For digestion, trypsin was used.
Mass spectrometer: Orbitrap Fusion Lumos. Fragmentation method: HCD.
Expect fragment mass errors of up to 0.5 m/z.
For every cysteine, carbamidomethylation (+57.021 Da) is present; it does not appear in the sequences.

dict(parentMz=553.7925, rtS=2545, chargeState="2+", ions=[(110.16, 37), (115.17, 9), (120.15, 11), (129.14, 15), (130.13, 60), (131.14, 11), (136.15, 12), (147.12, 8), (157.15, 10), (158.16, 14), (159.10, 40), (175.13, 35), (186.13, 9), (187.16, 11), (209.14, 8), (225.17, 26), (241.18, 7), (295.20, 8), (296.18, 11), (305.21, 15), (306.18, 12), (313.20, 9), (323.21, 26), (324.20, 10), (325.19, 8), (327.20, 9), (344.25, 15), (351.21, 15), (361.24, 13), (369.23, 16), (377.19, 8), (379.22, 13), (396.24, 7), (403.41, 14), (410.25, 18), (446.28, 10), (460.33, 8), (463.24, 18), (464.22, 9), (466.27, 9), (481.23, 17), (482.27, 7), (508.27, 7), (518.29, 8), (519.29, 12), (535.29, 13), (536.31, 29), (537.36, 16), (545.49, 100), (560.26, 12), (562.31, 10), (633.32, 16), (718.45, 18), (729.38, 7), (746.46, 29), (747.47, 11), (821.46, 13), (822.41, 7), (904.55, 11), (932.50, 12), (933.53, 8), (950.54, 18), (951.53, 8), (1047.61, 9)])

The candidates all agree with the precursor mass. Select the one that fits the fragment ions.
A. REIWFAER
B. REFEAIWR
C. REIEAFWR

Candidate B: REFEAIWR. The counts of b and y ions that match are 5 for A, 10 for B and 8 for C.

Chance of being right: 0.99
Peak assignments:
175.13  y(1) +R
361.24  y(2) +W
821.46  y(6)
950.54  y(7) +E
562.31  b(4)
633.32  b(5) +A
746.46  b(6) +I
932.50  b(7) +W
157.15  y(1)-18
158.16  y(1)-17
344.25  y(2)-17
729.38  b(6)-17
129.14  a(1)
718.45  a(6)
904.55  a(7)
120.15  imm F
159.10  imm W
747.47  b(6) 13C
822.41  y(6) 13C
951.53  y(7) 13C